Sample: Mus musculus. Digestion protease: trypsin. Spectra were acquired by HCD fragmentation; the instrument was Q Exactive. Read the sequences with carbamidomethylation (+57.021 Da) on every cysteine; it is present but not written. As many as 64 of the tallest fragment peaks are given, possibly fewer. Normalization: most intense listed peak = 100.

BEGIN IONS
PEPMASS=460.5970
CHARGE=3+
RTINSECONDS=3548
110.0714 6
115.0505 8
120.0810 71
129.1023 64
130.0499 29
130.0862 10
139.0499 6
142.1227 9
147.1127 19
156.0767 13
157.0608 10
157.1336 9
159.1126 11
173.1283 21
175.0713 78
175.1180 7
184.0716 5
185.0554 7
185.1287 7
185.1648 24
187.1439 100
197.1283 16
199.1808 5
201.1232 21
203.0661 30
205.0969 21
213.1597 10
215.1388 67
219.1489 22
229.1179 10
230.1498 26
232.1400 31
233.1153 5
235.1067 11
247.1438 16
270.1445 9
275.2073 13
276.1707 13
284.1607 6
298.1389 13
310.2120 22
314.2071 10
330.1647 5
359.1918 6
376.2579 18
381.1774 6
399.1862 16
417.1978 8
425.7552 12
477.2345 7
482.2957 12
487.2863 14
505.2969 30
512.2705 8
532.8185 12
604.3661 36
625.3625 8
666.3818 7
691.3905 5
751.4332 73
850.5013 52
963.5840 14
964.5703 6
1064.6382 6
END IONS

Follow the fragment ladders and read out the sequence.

With a charge of 3+, the precursor at m/z 460.5970 amounts to 1378.769 Da as a neutral molecule.

Here is the y series, read from the C-terminus and starting from water plus a proton (19.018):
y1 147.1127: +128.0949 = K
y2 275.2073: +128.0946 = K
y3 376.2579: +101.0506 = T
y4 505.2969: +129.0390 = E
y5 604.3661: +99.0692 = V
y6 751.4332: +147.0671 = F
y7 850.5013: +99.0681 = V
y8 963.5840: +113.0827 = L/I
y9 1064.6382: +101.0542 = T
Subtracting the last y ion from MH+: 315.14 = possibly E + W

Stepping through the b ions from the N-terminus, beginning from a proton (1.007):
b2 203.0661: +202.0588 = possibly A + M, or D + S
b4 417.1978: +214.1317 = possibly L/I + T

Given the precursor mass, the b ion at 203.0661 and the y ion at 1064.6382 break bonds that are 113.08 apart: L/I

From these steps alone: [gap 202.0588]LTLVFVETKK. L = Leu or Ile.

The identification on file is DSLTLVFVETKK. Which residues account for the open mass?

202.0588: DS, 202.059 by calculation
Total: 1378.771 Da calculated, 1378.769 Da from the precursor.

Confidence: 99%
Fragment ions: 120.0810 -> imm(F); 129.1023 -> y(1)-H2O; 130.0862 -> y(1)-NH3; 147.1127 -> y(1); 173.1283 -> internal SL-CO; 175.0713 -> a(2); 185.0554 -> b(2)-H2O; 185.1648 -> internal LV-CO; 187.1439 -> internal LT-CO; 197.1283 -> internal LT-H2O; 201.1232 -> internal SL; 203.0661 -> b(2); 213.1597 -> internal LV; 215.1388 -> internal LT; 219.1489 -> internal VF-CO; 229.1179 -> internal VE; 230.1498 -> internal TK; 247.1438 -> internal VF; 275.2073 -> y(2); 298.1389 -> b(3)-H2O; 314.2071 -> internal TLV; 330.1647 -> internal VET; 359.1918 -> internal ETK; 376.2579 -> y(3); 399.1862 -> b(4)-H2O; 417.1978 -> b(4); 425.7552 -> y(7)++; 477.2345 -> internal FVET; 482.2957 -> y(8)++; 487.2863 -> y(4)-H2O; 505.2969 -> y(4); 512.2705 -> b(5)-H2O; 532.8185 -> y(9)++; 604.3661 -> y(5); 751.4332 -> y(6); 850.5013 -> y(7); 963.5840 -> y(8); 1064.6382 -> y(9)